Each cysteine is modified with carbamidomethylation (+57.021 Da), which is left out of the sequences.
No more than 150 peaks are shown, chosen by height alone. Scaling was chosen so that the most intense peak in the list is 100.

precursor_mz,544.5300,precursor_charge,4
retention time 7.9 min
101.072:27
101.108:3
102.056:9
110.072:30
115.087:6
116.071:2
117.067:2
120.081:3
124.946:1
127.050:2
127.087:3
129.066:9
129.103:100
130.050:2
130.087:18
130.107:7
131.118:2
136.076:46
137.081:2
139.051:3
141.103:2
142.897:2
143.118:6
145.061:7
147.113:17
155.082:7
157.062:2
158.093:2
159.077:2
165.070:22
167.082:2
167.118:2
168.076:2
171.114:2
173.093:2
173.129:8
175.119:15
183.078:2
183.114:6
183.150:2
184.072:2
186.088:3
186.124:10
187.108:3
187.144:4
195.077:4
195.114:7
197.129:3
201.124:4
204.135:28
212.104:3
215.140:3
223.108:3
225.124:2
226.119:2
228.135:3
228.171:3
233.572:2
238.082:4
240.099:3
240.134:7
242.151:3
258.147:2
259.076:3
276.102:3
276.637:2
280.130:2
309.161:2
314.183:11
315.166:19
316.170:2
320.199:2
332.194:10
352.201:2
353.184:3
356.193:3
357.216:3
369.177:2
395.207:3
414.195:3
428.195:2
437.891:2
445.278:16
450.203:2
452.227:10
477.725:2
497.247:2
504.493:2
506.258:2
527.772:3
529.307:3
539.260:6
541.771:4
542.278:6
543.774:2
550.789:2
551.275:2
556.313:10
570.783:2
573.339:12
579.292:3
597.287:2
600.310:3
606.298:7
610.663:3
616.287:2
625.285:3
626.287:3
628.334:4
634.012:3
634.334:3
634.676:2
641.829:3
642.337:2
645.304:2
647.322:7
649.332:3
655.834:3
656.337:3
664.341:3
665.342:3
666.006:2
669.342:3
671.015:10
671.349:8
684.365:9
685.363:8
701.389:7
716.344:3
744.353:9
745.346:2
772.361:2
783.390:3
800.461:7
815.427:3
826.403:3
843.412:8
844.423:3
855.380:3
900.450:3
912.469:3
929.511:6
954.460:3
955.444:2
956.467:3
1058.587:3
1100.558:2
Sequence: M[Oxidation]QASYREHVKEVQQLQGK
Reliability: confident, 99%
Precursor mass error: +0.3 ppm
Intensity explained: 52%
Cleavages seen: 10 of 17
From protein: Ribosome-binding protein 1 (RRBP1, Q9P2E9)
Protein positions: 762-779
Species: Homo sapiens
Measured neutral mass: 2174.091 Da
Stretches of unproven order: M1-Q2, A3-V9
Peak labels:
imm(Q) 101.072
imm(K) 101.108
imm(E) 102.056
imm(H) 110.072
y1-H2O 129.103
y1-NH3 130.087
y1-H2O isotope 130.107
imm(Y) 136.076
imm(Y) isotope 137.081
y1 147.113
y2-H2O 186.124
y2-NH3 187.108
y2 204.135
b2-CH4SO 212.104
b2-NH3 259.076
b2 276.102
y3-H2O 314.183
y3-NH3 315.166
y3-NH3 isotope 316.170
y3 332.194
VQQ internal 356.193
VKE internal 357.216
y4 445.278
QASY internal 450.203
y9^2+ 529.307
y5-NH3 556.313
y5 573.339
y16^3+ 634.012
y6-NH3 684.365
y6-NH3 isotope 685.363
y6 701.389
y7 800.461
y8 929.511
b8-CH4SO 955.444

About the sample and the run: In terms of species, the sample is from Homo sapiens. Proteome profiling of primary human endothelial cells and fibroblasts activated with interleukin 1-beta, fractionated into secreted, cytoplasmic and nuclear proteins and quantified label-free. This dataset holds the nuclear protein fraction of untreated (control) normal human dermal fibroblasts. The sample: material: primary fibroblasts; treatment: untreated control; extract: nuclear protein fraction; method: LC-MS/MS Q Exactive, data-dependent, label-free. Cleaved with trypsin. The method of fragmentation was HCD.